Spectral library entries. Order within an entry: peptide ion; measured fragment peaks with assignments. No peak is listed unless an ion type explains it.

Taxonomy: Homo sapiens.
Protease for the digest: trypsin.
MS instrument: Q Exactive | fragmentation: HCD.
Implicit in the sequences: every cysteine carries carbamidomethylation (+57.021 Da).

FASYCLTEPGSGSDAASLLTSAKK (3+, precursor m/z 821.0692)
m=120.081 i=320 [F immonium]
m=129.102 i=151 [y1-H2O]
m=133.043 i=96 [C(cam) immonium]
m=136.076 i=95 [Y immonium]
m=147.113 i=63 [y1]
m=155.081 i=36 [internal PG]
m=191.118 i=168 [a2]
m=215.139 i=36 [internal LT]
m=219.113 i=219 [b2]
m=231.097 i=32 [internal TE]
m=242.114 i=39 [internal PGS]
m=246.127 i=72 [internal CL-CO]
m=274.122 i=77 [internal CL]
m=275.208 i=49 [y2]
m=288.134 i=115 [b3-H2O]
m=306.145 i=137 [b3]
m=324.101 i=55 [internal YC]
m=346.244 i=29 [y3]
m=357.158 i=73 [internal CLT-H2O]
m=375.169 i=51 [internal CLT]
m=411.133 i=80 [internal SYC]
m=433.277 i=78 [y4]
m=451.197 i=36 [b4-H2O]
m=501.193 i=125 [internal PGSGSD]
m=504.210 i=47 [internal CLTE]
m=534.324 i=124 [y5]
m=624.842 i=28 [y13^2+]
m=647.407 i=125 [y6]
m=668.357 i=34 [y14^2+]
m=696.868 i=36 [y15^2+]
m=736.390 i=108 [y16-H2O^2+]
m=745.395 i=999 [y16^2+]
m=760.491 i=78 [y7]
m=800.911 i=101 [y17-H2O^2+]
m=809.918 i=43 [y17^2+]
m=825.359 i=47 [b7-H2O]
m=847.524 i=209 [y8]
m=860.440 i=72 [y18^2+]
m=916.981 i=64 [y19^2+]
m=918.561 i=167 [y9]
m=954.403 i=55 [b8-H2O]
m=972.414 i=39 [b8]
m=989.599 i=125 [y10]
m=996.996 i=58 [y20^2+]
m=1078.529 i=28 [y21^2+]
m=1104.626 i=97 [y11]
m=1191.658 i=59 [y12]
m=1248.677 i=104 [y13]
m=1335.714 i=55 [y14]
m=1392.730 i=70 [y15]
m=1471.766 i=33 [y16-H2O]
m=1489.783 i=361 [y16]
m=1618.827 i=28 [y17]
m=1719.868 i=28 [y18]
Confidence in the match: near certain

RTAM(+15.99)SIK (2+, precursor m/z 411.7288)
m=112.087 i=49 [R-NH3 immonium]
m=129.102 i=357 [y1-H2O]
m=130.086 i=244 [y1-NH3]
m=147.113 i=401 [y1]
m=238.617 i=100 [b4^2+]
m=241.129 i=13 [b2-NH3]
m=260.196 i=42 [y2]
m=273.128 i=55 [b5-H2O^2+]
m=282.132 i=16 [b5^2+]
m=329.193 i=41 [b3]
m=379.729 i=999 [precursor-CH4SO^2+]
m=402.723 i=190 [precursor-H2O^2+]
m=476.227 i=126 [b4]
m=499.261 i=171 [b5-CH4SO]
m=535.265 i=65 [a5]
m=545.249 i=61 [b5-H2O]
m=563.259 i=304 [b5]
m=612.346 i=165 [b6-CH4SO]
m=648.348 i=192 [a6]
m=666.352 i=13 [y6]
m=676.345 i=132 [b6]
Confidence in the match: near certain